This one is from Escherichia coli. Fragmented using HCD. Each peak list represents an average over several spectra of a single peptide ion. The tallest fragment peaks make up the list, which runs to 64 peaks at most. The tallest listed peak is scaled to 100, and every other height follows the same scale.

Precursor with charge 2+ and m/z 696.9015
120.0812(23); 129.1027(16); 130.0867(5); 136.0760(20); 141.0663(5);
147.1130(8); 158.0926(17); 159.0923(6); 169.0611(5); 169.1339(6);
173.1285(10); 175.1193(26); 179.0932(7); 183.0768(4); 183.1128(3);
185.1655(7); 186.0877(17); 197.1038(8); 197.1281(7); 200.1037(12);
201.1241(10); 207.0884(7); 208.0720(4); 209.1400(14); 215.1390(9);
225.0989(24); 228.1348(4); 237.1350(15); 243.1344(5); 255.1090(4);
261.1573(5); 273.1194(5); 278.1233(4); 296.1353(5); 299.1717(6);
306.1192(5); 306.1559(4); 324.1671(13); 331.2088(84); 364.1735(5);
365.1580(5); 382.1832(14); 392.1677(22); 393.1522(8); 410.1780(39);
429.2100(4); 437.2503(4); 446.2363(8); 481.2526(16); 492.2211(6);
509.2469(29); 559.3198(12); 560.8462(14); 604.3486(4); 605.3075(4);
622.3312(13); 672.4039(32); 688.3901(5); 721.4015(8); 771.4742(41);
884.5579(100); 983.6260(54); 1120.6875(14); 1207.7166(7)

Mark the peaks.
175.1193 -> y1; 331.2088 -> y3; 446.2363 -> y4; 559.3198 -> y5; 672.4039 -> y6; 771.4742 -> y7; 884.5579 -> y8; 983.6260 -> y9; 1120.6875 -> y10; 560.8462 -> y10²⁺; 1207.7166 -> y11; 186.0877 -> b2; 273.1194 -> b3; 410.1780 -> b4; 509.2469 -> b5; 622.3312 -> b6; 721.4015 -> b7; 429.2100 -> y4-NH3; 169.0611 -> b2-NH3; 255.1090 -> b3-H2O; 392.1677 -> b4-H2O; 393.1522 -> b4-NH3; 492.2211 -> b5-NH3; 605.3075 -> b6-NH3; 158.0926 -> a2; 382.1832 -> a4; 481.2526 -> a5; 688.3901 -> prec-NH3²⁺; 197.1038 -> int. SH-CO; 207.0884 -> int. SH-H2O; 209.1400 -> int. HV-CO; 225.0989 -> int. SH; 237.1350 -> int. HV; 278.1233 -> int. ASH-H2O; 296.1353 -> int. ASH; 306.1559 -> int. SHV-H2O; 324.1671 -> int. SHV; 437.2503 -> int. SHVL

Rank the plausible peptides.
NASHVLVLIDGVR - 99%

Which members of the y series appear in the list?
y1, y3, y4, y5, y6, y7, y8, y9, y10 and y11.

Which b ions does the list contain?
b2, b3, b4, b5, b6 and b7.

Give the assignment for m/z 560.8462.
The ion observed at m/z 560.8462 is y10²⁺. It represents the last 10 residues (HVLVLIDGVR), charge 2+.